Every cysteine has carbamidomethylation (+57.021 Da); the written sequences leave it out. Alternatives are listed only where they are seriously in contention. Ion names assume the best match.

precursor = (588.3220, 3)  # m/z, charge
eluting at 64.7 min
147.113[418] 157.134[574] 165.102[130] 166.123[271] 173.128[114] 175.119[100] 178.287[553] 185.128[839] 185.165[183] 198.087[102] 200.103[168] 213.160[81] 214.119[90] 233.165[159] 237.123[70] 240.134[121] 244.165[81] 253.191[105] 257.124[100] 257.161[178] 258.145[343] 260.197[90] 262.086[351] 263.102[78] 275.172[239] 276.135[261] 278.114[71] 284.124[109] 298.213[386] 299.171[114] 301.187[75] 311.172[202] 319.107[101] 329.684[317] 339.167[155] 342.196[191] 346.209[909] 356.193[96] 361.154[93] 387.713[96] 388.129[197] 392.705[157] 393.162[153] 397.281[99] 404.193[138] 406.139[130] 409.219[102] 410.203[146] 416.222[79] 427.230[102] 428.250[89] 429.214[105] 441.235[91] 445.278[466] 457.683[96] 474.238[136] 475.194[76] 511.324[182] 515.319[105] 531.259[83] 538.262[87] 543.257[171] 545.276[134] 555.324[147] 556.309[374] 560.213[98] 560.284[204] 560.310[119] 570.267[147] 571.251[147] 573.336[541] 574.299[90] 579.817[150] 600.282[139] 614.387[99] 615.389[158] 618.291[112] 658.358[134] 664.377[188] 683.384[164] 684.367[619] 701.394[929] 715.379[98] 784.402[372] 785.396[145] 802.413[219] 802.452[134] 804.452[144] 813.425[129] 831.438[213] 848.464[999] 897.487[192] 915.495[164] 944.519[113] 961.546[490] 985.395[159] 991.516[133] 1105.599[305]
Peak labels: 147.113 is y1+ | 157.134 is a2+ | 185.128 is b2+ | 185.165 is internal IV-CO | 200.103 is internal AQ | 213.160 is internal IV | 214.119 is internal VN | 257.124 is internal QQ | 257.161 is y2-H2O+ | 258.145 is y2-NH3+ | 262.086 is internal NM[Oxidation] | 275.172 is y2+ | 276.135 is internal FQ | 298.213 is b3+ | 299.171 is internal QVA | 319.107 is internal NM[Oxidation]G | 346.209 is y3+ | 356.193 is internal QQV | 361.154 is internal VNM[Oxidation] | 397.281 is b4+ | 404.193 is internal FQQ | 406.139 is internal NM[Oxidation]GS | 416.222 is y7-NH3++ | 427.230 is internal QQVA | 428.250 is y4-NH3+ | 445.278 is y4+ | 474.238 is internal IVNM[Oxidation] | 511.324 is b5+ | 556.309 is y5-NH3+ | 573.336 is y5+ | 658.358 is b6+ | 684.367 is y6-NH3+ | 701.394 is y6+ | 715.379 is b7+ | 784.402 is b8-H2O+ | 802.413 is b8+ | 831.438 is y7-NH3+ | 848.464 is y7+ | 897.487 is b9-H2O+ | 915.495 is b9+ | 944.519 is y8-NH3+ | 961.546 is y8+ | 1105.599 is y10+
Interpretation: IAIVNM[Oxidation]GSLFQQVAQK (almost certain)
Precursor error: -0.3 ppm
Intensity explained: 62%
Bonds covered: 14 of 15
Taxon: Escherichia coli
Stretches of unproven order: I1-A2

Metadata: The origin of the sample is Escherichia coli. Conditions of this sample: run type: fraction series; strain: K12; material: affinity pull-down eluate from cell lysate; genotype: SPA-tagged nusG; treatment: anti-FLAG pull-down, bait NusG; extract: sulfo-SDA crosslinked tryptic peptides, peptide size exclusion fraction; fraction: SEC fraction 10. Proteins were proteolysed with trypsin. Mass spectrometer: Orbitrap Fusion Lumos.